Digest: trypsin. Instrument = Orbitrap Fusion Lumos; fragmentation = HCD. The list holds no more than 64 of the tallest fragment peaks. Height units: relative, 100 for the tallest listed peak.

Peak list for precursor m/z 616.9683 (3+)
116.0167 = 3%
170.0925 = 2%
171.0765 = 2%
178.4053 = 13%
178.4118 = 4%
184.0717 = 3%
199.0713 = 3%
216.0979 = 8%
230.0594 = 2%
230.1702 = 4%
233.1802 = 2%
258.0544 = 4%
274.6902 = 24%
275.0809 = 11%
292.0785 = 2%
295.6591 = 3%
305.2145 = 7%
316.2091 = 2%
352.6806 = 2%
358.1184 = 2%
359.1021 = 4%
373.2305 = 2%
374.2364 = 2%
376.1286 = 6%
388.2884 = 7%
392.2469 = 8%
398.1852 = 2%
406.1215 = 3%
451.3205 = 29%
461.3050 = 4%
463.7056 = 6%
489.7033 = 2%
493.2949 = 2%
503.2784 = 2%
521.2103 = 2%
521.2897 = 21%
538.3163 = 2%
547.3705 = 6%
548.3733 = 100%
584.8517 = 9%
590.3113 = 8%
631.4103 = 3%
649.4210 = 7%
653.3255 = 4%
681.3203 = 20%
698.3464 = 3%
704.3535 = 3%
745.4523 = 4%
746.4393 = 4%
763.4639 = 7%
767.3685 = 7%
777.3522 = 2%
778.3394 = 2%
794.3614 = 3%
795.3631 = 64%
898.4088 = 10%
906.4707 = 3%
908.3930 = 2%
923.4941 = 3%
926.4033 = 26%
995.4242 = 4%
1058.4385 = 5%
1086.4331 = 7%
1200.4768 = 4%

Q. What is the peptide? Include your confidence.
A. (+304.21)-SEC(+57.02)NMC(+57.02)NTPK(+304.21)
Estimated probability: 99%
Runners-up: none

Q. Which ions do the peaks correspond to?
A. 216.0979 (int(NT)), 274.6902 (y2++), 275.0809 (int(C(+57.02)N)), 292.0785 (int(MC(+57.02))), 305.2145 (whole tag), 316.2091 (y3-H2O++), 358.1184 (int(C(+57.02)NT-H2O)), 373.2305 (y4-H2O++), 376.1286 (int(C(+57.02)NT)), 392.2469 (b1), 406.1215 (int(C(+57.02)NM)), 451.3205 (y1), 493.2949 (a2), 503.2784 (b2-H2O), 521.2897 (b2), 548.3733 (y2), 631.4103 (y3-H2O), 649.4210 (y3), 653.3255 (a3), 681.3203 (b3), 745.4523 (y4-H2O), 746.4393 (y4-NH3), 763.4639 (y4), 767.3685 (a4), 777.3522 (b4-H2O), 778.3394 (b4-NH3), 795.3631 (b4), 898.4088 (a5), 906.4707 (y5-NH3), 908.3930 (b5-H2O), 923.4941 (y5), 926.4033 (b5), 1058.4385 (a6), 1086.4331 (b6), 1200.4768 (b7)

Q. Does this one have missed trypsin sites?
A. No missed cleavages.

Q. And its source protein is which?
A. Zinc finger Ran-binding domain-containing protein 2 (ZRANB2, O95218), residues 83 to 92.

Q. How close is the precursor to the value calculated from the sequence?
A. Against the calculated m/z of 616.9681, the error is +0.3 ppm.

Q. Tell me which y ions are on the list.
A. y1, y2, y3, y4 and y5.